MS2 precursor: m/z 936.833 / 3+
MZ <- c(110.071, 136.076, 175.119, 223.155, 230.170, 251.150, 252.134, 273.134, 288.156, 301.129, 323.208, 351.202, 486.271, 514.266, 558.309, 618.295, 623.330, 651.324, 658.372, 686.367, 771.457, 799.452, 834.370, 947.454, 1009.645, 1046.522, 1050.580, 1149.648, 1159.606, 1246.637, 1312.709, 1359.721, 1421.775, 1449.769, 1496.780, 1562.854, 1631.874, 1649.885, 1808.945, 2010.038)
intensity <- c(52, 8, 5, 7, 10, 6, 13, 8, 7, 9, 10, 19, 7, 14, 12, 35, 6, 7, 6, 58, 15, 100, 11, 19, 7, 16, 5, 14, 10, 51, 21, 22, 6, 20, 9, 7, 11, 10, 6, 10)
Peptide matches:
#1 [TMT6plex]-AQEQIPPGVYHISLVLTDSQNNR | 99%
Mods: a TMT 6/10/11-plex tag on the N-terminus | Molecular formula: C120[13C]4H199N34[15N]O39 | Calculated mass: 2807.4769 Da | Explained intensity: 94% | Cleavages seen: 14 of 22 | Source protein: Desmoglein-3 (DSG3, P32926) | Residues: 553-575 | Species: Homo sapiens | Stretches of unproven order: A1-E3, P6-G8, T17-D18, S19-N22
Fragment matches: y1+ = 175.119, y5+ = 618.295, y7+ = 834.370, y8+ = 947.454, y9+ = 1046.522, y10+ = 1159.606, y11+ = 1246.637, y12+ = 1359.721, y13+ = 1496.780, y18+ = 2010.038, b3+ = 558.309, b4+ = 686.367, b5+ = 799.452, b8+ = 1050.580, b9+ = 1149.648, b10+ = 1312.709, b11+ = 1449.769, b12+ = 1562.854, b13+ = 1649.885, b13-H2O+ = 1631.874, a4+ = 658.372, a5+ = 771.457, a11+ = 1421.775, int(HI-CO) = 223.155, int(HI) = 251.150, int(PPG) = 252.134, int(YH-CO) = 273.134, int(YH) = 301.129, int(PPGV) = 351.202, int(PPGVY) = 514.266, int(PPGVYH) = 651.324, imm H = 110.071, imm Y = 136.076, tag ion = 230.170

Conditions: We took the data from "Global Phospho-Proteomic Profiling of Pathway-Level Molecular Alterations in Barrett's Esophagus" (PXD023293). organism=Homo sapiens. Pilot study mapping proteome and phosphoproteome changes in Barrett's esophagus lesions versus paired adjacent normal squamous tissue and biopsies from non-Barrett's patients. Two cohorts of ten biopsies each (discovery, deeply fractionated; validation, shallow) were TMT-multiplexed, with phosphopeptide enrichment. Experimental condition: material: esophageal biopsy; multiplexed: Barrett's esophagus, paired adjacent normal and non-Barrett's control biopsies. Protease: trypsin. For these measurements the instrument was Q Exactive HF-X. Fragment peaks have been charge-reduced to 1+ wherever their charge could be determined.